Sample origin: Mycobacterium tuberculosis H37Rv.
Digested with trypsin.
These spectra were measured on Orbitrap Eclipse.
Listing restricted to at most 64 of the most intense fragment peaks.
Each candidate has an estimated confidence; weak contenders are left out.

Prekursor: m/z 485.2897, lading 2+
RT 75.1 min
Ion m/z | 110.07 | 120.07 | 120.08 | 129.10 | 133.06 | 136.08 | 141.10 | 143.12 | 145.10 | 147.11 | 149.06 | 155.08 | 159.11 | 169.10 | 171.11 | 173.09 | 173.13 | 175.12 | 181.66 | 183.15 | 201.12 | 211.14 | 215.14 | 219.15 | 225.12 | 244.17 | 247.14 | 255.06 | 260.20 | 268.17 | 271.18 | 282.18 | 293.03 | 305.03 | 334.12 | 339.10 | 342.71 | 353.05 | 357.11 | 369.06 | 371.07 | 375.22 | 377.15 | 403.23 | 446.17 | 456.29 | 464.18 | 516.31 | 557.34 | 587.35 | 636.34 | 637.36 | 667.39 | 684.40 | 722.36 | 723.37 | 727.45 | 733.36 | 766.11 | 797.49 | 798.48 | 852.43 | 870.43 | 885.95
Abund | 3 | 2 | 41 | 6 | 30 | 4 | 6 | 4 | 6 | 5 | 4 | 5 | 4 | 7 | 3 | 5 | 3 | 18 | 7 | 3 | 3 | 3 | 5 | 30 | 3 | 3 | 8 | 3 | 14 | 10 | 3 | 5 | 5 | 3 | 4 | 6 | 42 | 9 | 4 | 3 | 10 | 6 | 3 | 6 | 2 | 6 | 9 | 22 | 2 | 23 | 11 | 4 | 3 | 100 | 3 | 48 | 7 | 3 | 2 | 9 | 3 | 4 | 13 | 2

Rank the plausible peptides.
  ATLPALIDR	secure, 99%

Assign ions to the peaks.
684.40 (y6) | 342.71 (y6++) | 587.35 (y5) | 516.31 (y4) | 175.12 (y1) | 268.17 (b3-H2O) | 797.49 (y7) | 145.10 (a2) | 403.23 (y3) | 173.09 (b2) | 155.08 (b2-H2O) | 282.18 (internal LPA) | 667.39 (y6-NH3)
Further peaks fit a co-eluting peptide: VFSGGFDLK (2+, m/z 485.26): 147.11 (y1) | 247.14 (b2) | 260.20 (y2) | 375.22 (y3) | 636.34 (y6) | 723.37 (y7) | 870.43 (y8)